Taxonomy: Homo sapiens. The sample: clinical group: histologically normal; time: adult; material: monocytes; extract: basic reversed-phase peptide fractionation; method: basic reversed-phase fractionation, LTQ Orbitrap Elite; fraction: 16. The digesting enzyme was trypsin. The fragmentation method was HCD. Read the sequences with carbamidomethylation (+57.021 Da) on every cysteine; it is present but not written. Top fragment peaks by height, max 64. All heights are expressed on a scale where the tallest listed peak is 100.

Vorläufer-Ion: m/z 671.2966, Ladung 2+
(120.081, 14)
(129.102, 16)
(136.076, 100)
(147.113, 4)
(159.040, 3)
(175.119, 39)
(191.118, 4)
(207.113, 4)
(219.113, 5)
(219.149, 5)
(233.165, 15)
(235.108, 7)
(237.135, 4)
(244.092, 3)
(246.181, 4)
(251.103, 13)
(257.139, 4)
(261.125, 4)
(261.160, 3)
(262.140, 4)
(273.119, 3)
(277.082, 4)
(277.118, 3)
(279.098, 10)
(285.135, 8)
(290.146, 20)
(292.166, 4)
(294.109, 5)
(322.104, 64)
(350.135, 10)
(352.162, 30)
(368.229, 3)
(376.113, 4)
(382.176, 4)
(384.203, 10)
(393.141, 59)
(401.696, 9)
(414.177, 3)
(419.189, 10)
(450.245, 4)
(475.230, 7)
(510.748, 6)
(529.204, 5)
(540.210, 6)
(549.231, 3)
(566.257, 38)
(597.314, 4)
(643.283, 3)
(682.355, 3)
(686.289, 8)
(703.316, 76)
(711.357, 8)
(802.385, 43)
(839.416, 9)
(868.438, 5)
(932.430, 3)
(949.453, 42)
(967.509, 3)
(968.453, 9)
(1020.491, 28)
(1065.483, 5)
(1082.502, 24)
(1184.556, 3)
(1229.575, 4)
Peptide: [Carbamyl]-DYAFVHFEDR (prob. 99%)
Calculated monoisotopic mass: 1340.5786 Da
Error: +0.1 ppm
Intensity explained: 78%
Bond coverage: 9 of 9
Protein match: Heterogeneous nuclear ribonucleoprotein R (HNRNPR, O43390)
Residues: 375-384
Species: Homo sapiens
Stretches of unproven order: none
Marked peaks: 120.08 -> imm. F, 136.08 -> imm. Y, 159.04 -> b(1), 175.12 -> y(1), 191.12 -> int(AF-CO), 207.11 -> int(YA-CO), 219.11 -> int(AF), 235.11 -> int(YA), 237.14 -> int(VH), 257.14 -> int(HF-CO), 273.12 -> y(2)-NH3, 277.12 -> int(FE), 285.14 -> int(HF), 290.15 -> y(2), 294.11 -> a(2), 322.10 -> b(2), 352.16 -> y(5)++, 382.18 -> int(YAF), 384.20 -> int(FVH), 393.14 -> b(3), 401.70 -> y(6)++, 414.18 -> int(HFE), 419.19 -> y(3), 475.23 -> y(7)++, 510.75 -> y(8)++, 529.20 -> int(HFED), 540.21 -> b(4), 549.23 -> y(4)-NH3, 566.26 -> y(4), 686.29 -> y(5)-NH3, 703.32 -> y(5), 802.39 -> y(6), 932.43 -> y(7)-NH3, 949.45 -> y(7), 1020.49 -> y(8)